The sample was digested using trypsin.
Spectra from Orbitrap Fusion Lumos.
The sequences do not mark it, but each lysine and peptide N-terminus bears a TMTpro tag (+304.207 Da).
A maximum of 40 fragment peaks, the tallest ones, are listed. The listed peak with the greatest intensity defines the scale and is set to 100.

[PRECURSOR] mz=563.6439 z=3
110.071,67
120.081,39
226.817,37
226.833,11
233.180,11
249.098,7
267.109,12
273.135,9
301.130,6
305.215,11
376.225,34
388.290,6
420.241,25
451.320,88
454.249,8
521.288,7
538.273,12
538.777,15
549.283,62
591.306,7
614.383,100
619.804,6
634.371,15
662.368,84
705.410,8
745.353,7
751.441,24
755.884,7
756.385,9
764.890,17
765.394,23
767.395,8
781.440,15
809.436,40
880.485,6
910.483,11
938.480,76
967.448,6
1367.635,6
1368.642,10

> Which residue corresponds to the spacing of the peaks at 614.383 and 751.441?
A gap of 137.058 fits histidine (H), residue mass 137.059.

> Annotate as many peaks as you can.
{"614.38": "y2", "451.32": "y1", "662.37": "b3", "938.48": "b5", "110.07": "immonium H", "549.28": "b2", "809.44": "b4", "120.08": "immonium F", "376.23": "y3(2+)", "420.24": "b1", "751.44": "y3", "538.78": "b6(2+)+i", "781.44": "a4", "634.37": "a3", "267.11": "int EH", "538.27": "b6(2+)", "305.22": "whole tag", "910.48": "a5", "273.14": "int HY-28", "249.10": "int EH-18", "521.29": "a2", "880.49": "y4", "301.13": "int HY", "619.80": "b7(2+)"}

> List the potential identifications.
{"DELFEHYK": "99%"}

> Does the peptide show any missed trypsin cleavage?
No missed sites.

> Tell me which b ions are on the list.
b1, b2, b3, b4, b5, b6 and b7.

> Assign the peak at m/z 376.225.
The m/z 376.225 peak is y3(2+), meaning the last 3 residues (HYK), charge 2+.

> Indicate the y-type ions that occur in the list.
y1, y2, y3 and y4.